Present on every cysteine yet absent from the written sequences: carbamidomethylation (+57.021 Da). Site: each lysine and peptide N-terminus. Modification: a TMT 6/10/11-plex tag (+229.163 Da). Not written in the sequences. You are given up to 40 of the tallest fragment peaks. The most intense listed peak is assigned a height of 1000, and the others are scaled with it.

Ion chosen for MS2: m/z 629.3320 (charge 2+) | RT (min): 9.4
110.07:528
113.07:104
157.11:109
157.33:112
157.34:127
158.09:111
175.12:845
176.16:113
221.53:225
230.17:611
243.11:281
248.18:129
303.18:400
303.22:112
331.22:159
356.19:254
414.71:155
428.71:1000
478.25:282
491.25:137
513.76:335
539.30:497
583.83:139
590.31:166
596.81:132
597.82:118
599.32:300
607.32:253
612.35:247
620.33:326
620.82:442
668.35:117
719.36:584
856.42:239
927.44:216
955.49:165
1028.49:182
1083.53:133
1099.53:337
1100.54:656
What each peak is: 175.12 (y1), 303.18 (y3), 539.30 (y5), 668.35 (y6), 927.44 (y8), 331.22 (b1), 491.25 (b2), 590.31 (b3), 719.36 (b4), 856.42 (b5), 428.71 (b5++), 955.49 (b6), 478.25 (b6++), 513.76 (b7++), 157.11 (y1-H2O), 158.09 (y1-NH3), 303.22 (a1), 620.33 (precursor-H2O++), 620.82 (precursor-NH3++), 110.07 (immonium H), 230.17 (tag ion)
Candidate sequences:
1. TCVEHVAGR: 0.99
PTMs: only the fixed ones
Molecular formula: C49[13C]4H89N16[15N]O16S
Mass error: -0.3 ppm
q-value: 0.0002
Protein: 4-hydroxy-tetrahydrodipicolinate synthase (dapA, A0A6P1ZDE2)
Protein positions: 62-70
Taxon: Oceanidesulfovibrio marinus
Neutral mass: 1256.649 Da

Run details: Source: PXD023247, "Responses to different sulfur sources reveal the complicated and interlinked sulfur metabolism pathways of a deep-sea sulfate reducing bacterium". organism=Oceanidesulfovibrio marinus. The protease used was trypsin. Mass spectrometer: Q Exactive Plus. Fragmentation method: HCD.